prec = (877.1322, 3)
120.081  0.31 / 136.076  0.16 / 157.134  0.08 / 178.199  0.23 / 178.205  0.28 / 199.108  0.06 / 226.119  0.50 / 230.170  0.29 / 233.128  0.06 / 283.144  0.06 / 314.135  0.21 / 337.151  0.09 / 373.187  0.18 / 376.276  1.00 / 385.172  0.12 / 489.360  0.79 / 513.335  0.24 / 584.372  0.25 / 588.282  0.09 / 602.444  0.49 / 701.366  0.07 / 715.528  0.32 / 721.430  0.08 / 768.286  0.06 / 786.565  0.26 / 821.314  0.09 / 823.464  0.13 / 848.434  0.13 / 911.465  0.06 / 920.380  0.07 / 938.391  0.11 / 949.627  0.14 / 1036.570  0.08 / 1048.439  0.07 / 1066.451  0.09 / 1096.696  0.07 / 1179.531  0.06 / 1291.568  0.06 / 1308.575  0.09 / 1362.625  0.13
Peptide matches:
1) TADGEFM[+15.9949]AVGAIEPQFYALLLK[+229.1629] (very strong)
Chemical formula: C119[13C]4H190N25[15N]O35S | Theoretical neutral mass: 2628.3712 Da | Mass error: +1.4 ppm | Bond coverage: 12 of 21 | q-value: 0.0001 | Protein's organism: Mus musculus | Measured neutral mass: 2628.375 Da
Fragment annotation: 376.28 is y1 | 489.36 is y2 | 602.44 is y3 | 715.53 is y4 | 786.57 is y5 | 949.63 is y6 | 1096.70 is y7 | 768.29 is b7 | 938.39 is b9 | 1066.45 is b11 | 1179.53 is b12 | 1308.58 is b13 | 821.31 is b8-H2O | 920.38 is b9-H2O | 1048.44 is b11-H2O | 226.12 is int. PQ | 373.19 is int. PQF | 120.08 is imm. F | 136.08 is imm. Y | 230.17 is cleaved tag

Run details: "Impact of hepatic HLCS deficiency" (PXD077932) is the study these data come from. Organism(s): Mus musculus. Conditions of this sample: run type: fraction series; material: liver; genotype: Hlcs floxed; time: 24 h fasted; tmt mix: eGFP-injected control and iCre-injected Hlcs liver knockout; fraction: 6. Cleaved with trypsin. Spectra were acquired by HCD fragmentation; the instrument was Orbitrap Fusion Lumos.